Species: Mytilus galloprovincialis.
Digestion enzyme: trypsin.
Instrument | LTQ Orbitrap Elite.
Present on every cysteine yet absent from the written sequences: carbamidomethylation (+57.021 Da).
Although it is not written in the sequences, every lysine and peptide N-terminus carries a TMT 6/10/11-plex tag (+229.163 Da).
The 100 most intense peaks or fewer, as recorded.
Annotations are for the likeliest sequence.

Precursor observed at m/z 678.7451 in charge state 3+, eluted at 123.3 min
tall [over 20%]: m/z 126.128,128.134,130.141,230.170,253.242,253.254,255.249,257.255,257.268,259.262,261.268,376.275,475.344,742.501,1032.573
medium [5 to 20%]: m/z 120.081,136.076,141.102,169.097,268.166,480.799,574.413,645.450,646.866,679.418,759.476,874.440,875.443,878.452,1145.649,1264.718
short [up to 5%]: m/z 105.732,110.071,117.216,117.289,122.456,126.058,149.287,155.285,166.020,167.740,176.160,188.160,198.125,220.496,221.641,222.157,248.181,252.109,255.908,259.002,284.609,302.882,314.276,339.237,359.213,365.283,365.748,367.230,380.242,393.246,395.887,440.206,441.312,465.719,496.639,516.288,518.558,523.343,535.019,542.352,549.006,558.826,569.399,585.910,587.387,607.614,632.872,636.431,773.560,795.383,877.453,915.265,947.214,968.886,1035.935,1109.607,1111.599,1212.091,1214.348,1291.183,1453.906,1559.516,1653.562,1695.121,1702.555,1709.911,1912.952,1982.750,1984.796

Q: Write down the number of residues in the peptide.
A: 13 amino acid residues.

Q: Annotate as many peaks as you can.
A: 120.081 imm F, 126.128 tag reporter, 128.134 tag reporter, 130.141 tag reporter, 230.170 intact tag, 268.166 internal PAV, 376.275 y1, 380.242 b3^2, 475.344 y2, 574.413 y3, 645.450 y4, 646.866 b8^2, 742.501 y5, 759.476 b3, 1032.573 b6, 1145.649 b7

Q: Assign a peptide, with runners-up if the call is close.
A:
1. GKDASDLFPAVVK | high, 99%

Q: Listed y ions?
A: y1, y2, y3, y4 and y5.

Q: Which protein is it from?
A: AP-3 complex subunit beta (MGAL_10B084364, A0A8B6DV25), residues 67 to 79.

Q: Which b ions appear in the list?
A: b3, b6, b7 and b8.